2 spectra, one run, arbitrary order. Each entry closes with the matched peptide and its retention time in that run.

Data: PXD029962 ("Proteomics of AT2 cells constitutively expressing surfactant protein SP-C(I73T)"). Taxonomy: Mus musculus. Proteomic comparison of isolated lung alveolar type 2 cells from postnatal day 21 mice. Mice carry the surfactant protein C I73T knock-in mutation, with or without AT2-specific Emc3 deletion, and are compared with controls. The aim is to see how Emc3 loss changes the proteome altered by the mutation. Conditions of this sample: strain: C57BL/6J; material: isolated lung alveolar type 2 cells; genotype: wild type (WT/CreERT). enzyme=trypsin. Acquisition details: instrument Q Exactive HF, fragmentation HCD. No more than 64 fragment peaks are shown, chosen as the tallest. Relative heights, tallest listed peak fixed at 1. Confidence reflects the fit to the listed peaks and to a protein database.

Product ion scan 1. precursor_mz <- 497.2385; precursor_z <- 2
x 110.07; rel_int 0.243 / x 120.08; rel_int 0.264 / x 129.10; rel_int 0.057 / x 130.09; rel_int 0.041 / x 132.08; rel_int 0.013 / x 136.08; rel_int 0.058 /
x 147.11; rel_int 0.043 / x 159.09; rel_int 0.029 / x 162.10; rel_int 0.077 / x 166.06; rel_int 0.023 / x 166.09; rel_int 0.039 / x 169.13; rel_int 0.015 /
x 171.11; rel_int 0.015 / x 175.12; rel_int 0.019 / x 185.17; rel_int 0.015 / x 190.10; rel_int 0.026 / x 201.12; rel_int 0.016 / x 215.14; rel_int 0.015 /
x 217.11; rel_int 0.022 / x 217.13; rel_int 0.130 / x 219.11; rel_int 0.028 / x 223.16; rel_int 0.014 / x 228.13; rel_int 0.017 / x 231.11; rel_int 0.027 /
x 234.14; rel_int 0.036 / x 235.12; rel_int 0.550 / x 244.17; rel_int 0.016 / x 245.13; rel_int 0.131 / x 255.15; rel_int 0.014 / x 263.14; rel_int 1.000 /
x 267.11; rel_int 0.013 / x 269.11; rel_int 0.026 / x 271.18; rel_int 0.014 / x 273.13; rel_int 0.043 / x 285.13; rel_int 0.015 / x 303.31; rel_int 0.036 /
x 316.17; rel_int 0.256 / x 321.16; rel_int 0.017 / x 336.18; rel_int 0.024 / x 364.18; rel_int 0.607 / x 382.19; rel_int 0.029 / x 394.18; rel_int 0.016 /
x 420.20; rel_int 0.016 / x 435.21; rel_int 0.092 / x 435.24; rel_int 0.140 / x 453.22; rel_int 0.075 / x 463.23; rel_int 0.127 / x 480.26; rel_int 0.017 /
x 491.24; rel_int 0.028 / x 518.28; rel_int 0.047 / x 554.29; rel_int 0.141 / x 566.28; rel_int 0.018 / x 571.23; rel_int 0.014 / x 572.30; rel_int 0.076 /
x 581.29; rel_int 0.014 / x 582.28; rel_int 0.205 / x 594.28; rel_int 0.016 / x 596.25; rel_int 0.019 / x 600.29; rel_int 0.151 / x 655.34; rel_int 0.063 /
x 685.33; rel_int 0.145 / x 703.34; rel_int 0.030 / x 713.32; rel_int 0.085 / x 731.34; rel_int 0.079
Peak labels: 263.14 [y2], 364.18 [b3-H2O], 235.12 [b2], 120.08 [immonium F], 316.17 [int(PFA)], 110.07 [immonium H], 582.28 [b5-H2O], 600.29 [b5], 245.13 [y2-H2O], 463.23 [int(PFAF)], 435.21 [b4-H2O], 713.32 [b6-H2O], 731.34 [b6], 572.30 [a5], 453.22 [b4], 166.09 [y1], 703.34 [a6], 382.19 [b3], 219.11 [int(FA)], 217.11 [b2-H2O], 394.18 [y3], 594.28 [int(PFAFM)]
Shortlist: {"HPFAFMPF": "firm"}
Elution time: 108.0 minutes

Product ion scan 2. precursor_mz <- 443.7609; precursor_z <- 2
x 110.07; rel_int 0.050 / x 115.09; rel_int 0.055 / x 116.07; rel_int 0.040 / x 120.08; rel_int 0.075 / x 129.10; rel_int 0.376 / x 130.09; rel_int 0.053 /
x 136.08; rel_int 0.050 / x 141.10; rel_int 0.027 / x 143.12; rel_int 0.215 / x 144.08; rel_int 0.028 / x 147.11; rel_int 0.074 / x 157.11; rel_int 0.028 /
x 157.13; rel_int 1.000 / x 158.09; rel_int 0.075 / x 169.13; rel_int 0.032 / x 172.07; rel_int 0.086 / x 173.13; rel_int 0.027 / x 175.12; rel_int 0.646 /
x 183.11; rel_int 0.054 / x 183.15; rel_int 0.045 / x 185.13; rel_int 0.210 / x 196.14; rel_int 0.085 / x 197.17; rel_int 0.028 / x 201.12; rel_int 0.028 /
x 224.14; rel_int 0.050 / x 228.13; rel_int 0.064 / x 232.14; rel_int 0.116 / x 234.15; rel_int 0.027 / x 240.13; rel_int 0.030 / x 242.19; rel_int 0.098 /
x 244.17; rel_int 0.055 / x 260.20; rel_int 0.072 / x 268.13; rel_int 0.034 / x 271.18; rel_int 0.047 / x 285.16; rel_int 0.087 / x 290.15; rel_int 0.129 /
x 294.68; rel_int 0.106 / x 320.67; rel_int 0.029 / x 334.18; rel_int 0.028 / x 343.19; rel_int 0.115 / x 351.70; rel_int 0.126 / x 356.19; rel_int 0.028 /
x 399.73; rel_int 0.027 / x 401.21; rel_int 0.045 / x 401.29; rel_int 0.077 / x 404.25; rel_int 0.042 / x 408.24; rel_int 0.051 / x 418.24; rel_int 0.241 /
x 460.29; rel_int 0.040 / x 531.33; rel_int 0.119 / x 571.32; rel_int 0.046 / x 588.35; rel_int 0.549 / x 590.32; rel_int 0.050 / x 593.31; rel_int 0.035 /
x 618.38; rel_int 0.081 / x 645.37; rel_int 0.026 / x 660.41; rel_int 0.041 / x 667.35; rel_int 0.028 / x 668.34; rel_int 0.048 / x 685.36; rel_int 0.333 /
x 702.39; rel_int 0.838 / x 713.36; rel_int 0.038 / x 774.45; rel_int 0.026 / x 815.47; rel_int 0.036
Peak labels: 157.13 [a2], 702.39 [y6], 175.12 [y1], 588.35 [y5], 685.36 [y6-NH3], 418.24 [y3], 185.13 [b2], 290.15 [y2], 351.70 [y6++], 531.33 [y4], 343.19 [y6-NH3++], 294.68 [y5++], 242.19 [int(LK)], 285.16 [int(LNG)], 172.07 [int(NG)], 158.09 [y1-NH3], 228.13 [int(LN)], 408.24 [y7++], 271.18 [a3], 571.32 [y5-NH3], 401.21 [y3-NH3], 815.47 [y7], 157.11 [y1-H2O], 144.08 [int(NG-CO)], 356.19 [b4], 399.73 [y7-NH3++]
Shortlist: {"ALNGLKDR": "firm"}
Elution time: 49.0 minutes